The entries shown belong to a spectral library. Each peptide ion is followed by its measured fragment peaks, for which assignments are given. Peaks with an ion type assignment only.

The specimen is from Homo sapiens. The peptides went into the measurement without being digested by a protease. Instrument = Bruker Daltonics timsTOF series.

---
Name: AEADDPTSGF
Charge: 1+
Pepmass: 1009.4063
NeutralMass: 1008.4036
mz: [310.134,387.142,484.165,502.173,508.234,599.228,623.262,682.252,700.270,720.278,769.285,787.309,809.326,826.305,844.335,845.327,991.397]
int: [52,24,37,143,999,117,209,54,285,33,261,417,191,22,253,77,302]
label: ["y3","b4","b5-H2O","b5","y5","b6","y6","b7-H2O","b7","y7-H2O","b8-H2O","b8","y8","b9-H2O","b9","b9 isotope","prec-H2O"]
Confidence: confident, 99%

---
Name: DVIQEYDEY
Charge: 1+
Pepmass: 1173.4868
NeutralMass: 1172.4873
mz: [258.103,293.107,371.187,408.133,421.169,456.241,534.247,536.193,537.185,557.287,567.274,585.283,589.208,718.250,720.348,730.337,731.315,748.342,846.307,863.373,942.363,959.391,964.423,992.412,1155.474]
int: [76,46,100,59,112,269,41,226,88,98,85,999,170,259,93,80,45,503,462,372,68,159,97,315,71]
label: ["internal QE","y2-H2O","internal IQE","y3-H2O","internal QEY","b4","internal IQEY","internal QEYD","internal EYDE","a5","b5-H2O","b5","y4","y5","a6","b6-H2O","b6-NH3","b6","y6","b7","y7-NH3","y7","a8","b8","prec-H2O"]
Confidence: confident, 99%

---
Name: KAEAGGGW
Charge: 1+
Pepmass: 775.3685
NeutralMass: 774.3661
mz: [258.103,262.112,319.139,329.174,358.142,383.195,400.206,439.221,447.191,457.236,514.258,543.279,571.272,576.220,629.239,647.280,757.357]
int: [65,96,58,270,58,63,293,58,323,356,303,84,984,197,145,207,999]
label: ["internal EAG","y2","y3","b3","y4-H2O","b4-NH3","b4","b5-H2O","y5","b5","b6","a7","b7","y6","y7-H2O","y7","prec-H2O"]
Confidence: confident, 99%

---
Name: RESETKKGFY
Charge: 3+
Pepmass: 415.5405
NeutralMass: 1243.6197
mz: [268.135,345.179,355.167,373.178,409.867,461.283,474.227,502.222,514.260,585.254,642.357,713.347,714.338,731.358,743.401,841.447,859.467,916.474,1035.544,1045.534,1063.537,1244.617]
int: [145,483,291,550,210,341,999,824,420,223,655,148,352,675,827,349,336,748,611,325,797,641]
label: ["b2-H2O","a3","b3-H2O","b3","prec-NH3 3+","internal KKGF","a4","b4","y4","b5-H2O","y5","b6-H2O","b6-NH3","b6","y6","b7-H2O","b7","b8","a9","b9-H2O","b9","prec"]
Confidence: confident, 99%

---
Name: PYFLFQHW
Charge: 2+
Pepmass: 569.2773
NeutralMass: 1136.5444
mz: [233.123,261.124,342.151,408.187,452.205,453.178,470.209,521.272,526.269,536.279,617.279,668.339,730.358,796.400,877.431,933.444,1040.494]
int: [189,113,133,208,82,244,112,173,68,91,366,137,302,80,999,110,633]
label: ["a2","b2","y2","b3","y3-H2O","y3-NH3","y3","b4","internal LFQH","internal FLFQ","y4","b5","y5","b6","y6","b7","y7"]
Confidence: confident, 99%